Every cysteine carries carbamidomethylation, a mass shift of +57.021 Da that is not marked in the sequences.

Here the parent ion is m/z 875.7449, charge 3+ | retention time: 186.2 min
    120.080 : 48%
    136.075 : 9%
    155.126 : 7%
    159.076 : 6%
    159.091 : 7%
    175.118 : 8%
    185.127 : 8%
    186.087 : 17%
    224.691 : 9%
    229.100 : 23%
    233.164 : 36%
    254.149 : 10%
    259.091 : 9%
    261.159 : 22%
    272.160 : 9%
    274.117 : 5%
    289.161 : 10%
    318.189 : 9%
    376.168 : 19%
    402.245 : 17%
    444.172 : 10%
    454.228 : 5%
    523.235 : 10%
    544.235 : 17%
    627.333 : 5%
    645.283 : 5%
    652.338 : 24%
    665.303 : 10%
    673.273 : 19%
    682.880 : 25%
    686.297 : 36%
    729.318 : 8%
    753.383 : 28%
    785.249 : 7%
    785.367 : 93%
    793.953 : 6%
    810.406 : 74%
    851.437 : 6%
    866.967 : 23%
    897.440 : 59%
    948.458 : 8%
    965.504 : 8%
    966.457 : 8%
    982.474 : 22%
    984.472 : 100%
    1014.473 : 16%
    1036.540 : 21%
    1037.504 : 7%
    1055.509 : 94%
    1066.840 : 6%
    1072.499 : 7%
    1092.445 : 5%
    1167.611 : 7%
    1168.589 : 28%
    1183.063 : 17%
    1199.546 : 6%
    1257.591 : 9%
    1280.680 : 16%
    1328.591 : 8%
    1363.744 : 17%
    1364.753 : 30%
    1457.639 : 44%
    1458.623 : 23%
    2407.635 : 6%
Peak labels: y1 +R at 175.12 | y2 +N at 289.16 | y3 +L at 402.25 | y5 +SY at 652.34 | y6 +T at 753.38 | y7 +G at 810.41 | y8 +S at 897.44 | y9 +S at 984.47 | y10 +A at 1055.51 | y11 +I at 1168.59 | b2 +PM at 229.10 | b3 +F at 376.17 | b4 +F at 523.24 | b5 +Y at 686.30 | b6 +V at 785.37 | b8 +TQ at 1014.47 | b10 +GQ at 1199.55 | b11 +E at 1328.59 | b12 +E at 1457.64 | y9-H2O at 966.46 | y10-H2O at 1037.50 | int(AS) at 159.08 | int(IA) at 185.13 | int(QG) at 186.09 | int(IAS-H2O) at 254.15 | int(EE) at 259.09 | int(IAS) at 272.16 | int(GQEE) at 444.17 | Imm-F at 120.08 | Imm-Y at 136.08
Likeliest peptide: PMFFYVTQGQEEIASSGTSYLNR, confident, 99%
PTMs: none; Chemical formula: C117H173N29O38S; Monoisotopic mass: 2624.2217 Da; Error: -3.4 ppm; Taxon: Homo sapiens; Order taken from the database: P1-M2, T7-Q8, G9-Q10, S19-Y20

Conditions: The sample comes from Homo sapiens. The sample: material: cells; strain: 143B.TK- and its rho0 derivative (mixed); method: SILAC labelling, Q Exactive; silac mix: rho0 cells versus parental 143B.TK- cells; fraction: pH 6. Proteolysis was carried out with trypsin. The peptide ions were fragmented by HCD.